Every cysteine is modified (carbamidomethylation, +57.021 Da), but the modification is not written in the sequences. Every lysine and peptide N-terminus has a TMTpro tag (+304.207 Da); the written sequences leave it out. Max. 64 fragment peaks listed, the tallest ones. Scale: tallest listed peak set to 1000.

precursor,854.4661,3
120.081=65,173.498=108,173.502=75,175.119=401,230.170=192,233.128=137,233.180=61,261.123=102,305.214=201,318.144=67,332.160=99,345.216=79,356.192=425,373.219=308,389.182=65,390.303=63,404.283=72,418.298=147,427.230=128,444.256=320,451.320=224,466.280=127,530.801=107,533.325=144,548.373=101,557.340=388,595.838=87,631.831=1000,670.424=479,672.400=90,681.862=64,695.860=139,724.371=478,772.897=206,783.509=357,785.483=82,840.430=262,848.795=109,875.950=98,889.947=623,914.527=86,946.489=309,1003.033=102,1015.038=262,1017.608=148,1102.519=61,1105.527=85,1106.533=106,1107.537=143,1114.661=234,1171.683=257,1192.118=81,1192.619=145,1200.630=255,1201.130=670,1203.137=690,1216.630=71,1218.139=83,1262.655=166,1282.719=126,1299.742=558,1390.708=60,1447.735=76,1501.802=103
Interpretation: IDRIEESDQGPYAIILAPTR
Confidence: firm
Other candidates: n/a
Mods: only the fixed ones
Monoisotopic mass: 2560.3822 Da
Intensity explained: 71%
Backbone bonds with an ion: 15 of 19
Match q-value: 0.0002
Taxon: Rattus norvegicus
Residues the ladder does not order: I4-E5, S7-D8, Y12-A13, P18-T19
Annotation:
175.119,y1
233.128,internal-PY-CO
261.123,internal-PY
305.214,tag ion
318.144,internal-GPY
332.160,internal-PYA
345.216,b3++
356.192,y3-NH3
373.219,y3
389.182,internal-GPYA
390.303,a1
418.298,b1
427.230,y4-NH3
444.256,y4
466.280,b5++
530.801,b6++
533.325,b2
557.340,y5
631.831,b8++
670.424,y6
672.400,b3-NH3
695.860,b9++
724.371,b10++
772.897,b11++
783.509,y7
785.483,b4-NH3
848.795,prec-NH3+++
889.947,b13++
914.527,b5-NH3
946.489,b14++
1003.033,b15++
1015.038,y18++
1017.608,y9
1114.661,y10
1171.683,y11
1262.655,b8
1282.719,y12-NH3
1299.742,y12
1390.708,b9
1447.735,b10
1501.802,y14

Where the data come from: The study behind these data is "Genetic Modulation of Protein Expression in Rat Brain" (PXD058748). The sample is from Rattus norvegicus. Recorded for this sample: material: whole brain. Cleaved with trypsin. Which instrument and fragmentation? Orbitrap Fusion and HCD.